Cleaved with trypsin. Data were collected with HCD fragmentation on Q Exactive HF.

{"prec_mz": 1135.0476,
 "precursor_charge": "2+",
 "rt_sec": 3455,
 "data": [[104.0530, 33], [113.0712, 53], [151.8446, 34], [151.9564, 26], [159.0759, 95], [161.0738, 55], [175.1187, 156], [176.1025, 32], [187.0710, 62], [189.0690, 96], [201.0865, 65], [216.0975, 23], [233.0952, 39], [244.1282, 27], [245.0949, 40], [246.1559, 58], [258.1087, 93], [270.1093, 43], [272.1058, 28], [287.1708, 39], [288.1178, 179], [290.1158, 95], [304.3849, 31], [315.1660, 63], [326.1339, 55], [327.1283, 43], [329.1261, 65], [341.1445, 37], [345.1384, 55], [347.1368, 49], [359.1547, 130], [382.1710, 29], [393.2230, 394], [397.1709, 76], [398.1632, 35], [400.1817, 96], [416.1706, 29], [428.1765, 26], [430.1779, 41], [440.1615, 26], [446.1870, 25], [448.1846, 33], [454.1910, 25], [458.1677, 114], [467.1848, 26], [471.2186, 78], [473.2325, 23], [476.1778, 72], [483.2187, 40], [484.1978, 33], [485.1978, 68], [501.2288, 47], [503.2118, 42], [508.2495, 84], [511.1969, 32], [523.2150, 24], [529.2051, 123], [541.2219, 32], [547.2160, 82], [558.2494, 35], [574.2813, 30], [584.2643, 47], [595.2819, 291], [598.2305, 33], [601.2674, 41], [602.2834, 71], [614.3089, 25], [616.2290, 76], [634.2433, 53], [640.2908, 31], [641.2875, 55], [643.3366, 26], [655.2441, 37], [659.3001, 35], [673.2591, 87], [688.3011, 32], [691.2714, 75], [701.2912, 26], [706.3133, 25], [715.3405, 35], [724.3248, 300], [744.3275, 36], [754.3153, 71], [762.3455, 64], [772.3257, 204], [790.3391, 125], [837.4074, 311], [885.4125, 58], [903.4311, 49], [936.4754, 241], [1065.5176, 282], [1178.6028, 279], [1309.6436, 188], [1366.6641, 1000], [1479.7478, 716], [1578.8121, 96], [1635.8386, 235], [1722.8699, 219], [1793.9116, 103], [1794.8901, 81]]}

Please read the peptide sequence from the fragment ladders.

Taking the precursor at m/z 1135.0476 with its charge of 2+, we get a neutral mass of 2268.081 Da.

y series | from C-terminus | start H2O + H+ (19.018):
y1 175.1187: +156.1009 = R
y2 246.1559: +71.0372 = A
y3 393.2230: +147.0671 = F
y4 508.2495: +115.0265 = D
y5 595.2819: +87.0324 = S
y6 724.3248: +129.0429 = E
y7 837.4074: +113.0826 = L/I
y8 936.4754: +99.0680 = V
y9 1065.5176: +129.0422 = E
y10 1178.6028: +113.0852 = L/I
y11 1309.6436: +131.0408 = M
y12 1366.6641: +57.0205 = G
y13 1479.7478: +113.0837 = L/I
y14 1578.8121: +99.0643 = V
y15 1635.8386: +57.0265 = G
y16 1722.8699: +87.0313 = S
y17 1793.9116: +71.0417 = A
From the last y ion to the whole peptide (MH+): 475.18 = a gap of unknown composition

b-ion series, N-terminus onward, starting at 1.007 (a proton):
b2 189.0690: +188.0617 = a gap that could be G + M, or S + T
b3 290.1158: +101.0468 = T
b4 347.1368: +57.0210 = G
b5 476.1778: +129.0410 = E
b6 547.2160: +71.0382 = A
b7 634.2433: +87.0273 = S
b8 691.2714: +57.0281 = G
b9 790.3391: +99.0677 = V

Result: [188.0617 Da]TGEASGVLGMLEVLESDFAR, incomplete where a mass is shown. I and L are not distinguished.

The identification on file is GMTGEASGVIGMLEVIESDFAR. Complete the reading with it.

GM accounts for the 188.0617 gap (calc. 188.062).
Its calculated mass is 2268.077 Da, and the precursor gives 2268.081.

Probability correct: 99%
Fragment annotation:
| m/z | ion |
|---|---|
| 104.0530 | imm(M) |
| 159.0759 | internal-TG |
| 161.0738 | a2 |
| 175.1187 | y1 |
| 187.0710 | internal-GE |
| 189.0690 | b2 |
| 201.0865 | internal-EA |
| 216.0975 | internal-ASG |
| 233.0952 | internal-MT |
| 244.1282 | internal-SGV |
| 246.1559 | y2 |
| 258.1087 | internal-GEA |
| 270.1093 | internal-TGE-H2O |
| 272.1058 | b3-H2O |
| 288.1178 | internal-TGE |
| 290.1158 | b3 |
| 315.1660 | internal-ASGV |
| 329.1261 | b4-H2O |
| 345.1384 | internal-GEAS |
| 347.1368 | b4 |
| 359.1547 | internal-TGEA |
| 393.2230 | y3 |
| 448.1846 | a5 |
| 458.1677 | b5-H2O |
| 476.1778 | b5 |
| 508.2495 | y4 |
| 529.2051 | b6-H2O |
| 547.2160 | b6 |
| 595.2819 | y5 |
| 634.2433 | b7 |
| 673.2591 | b8-H2O |
| 691.2714 | b8 |
| 706.3133 | y6-H2O |
| 724.3248 | y6 |
| 762.3455 | a9 |
| 772.3257 | b9-H2O |
| 790.3391 | b9 |
| 837.4074 | y7 |
| 885.4125 | b10-H2O |
| 936.4754 | y8 |
| 1065.5176 | y9 |
| 1178.6028 | y10 |
| 1309.6436 | y11 |
| 1366.6641 | y12 |
| 1479.7478 | y13 |
| 1578.8121 | y14 |
| 1635.8386 | y15 |
| 1722.8699 | y16 |
| 1793.9116 | y17 |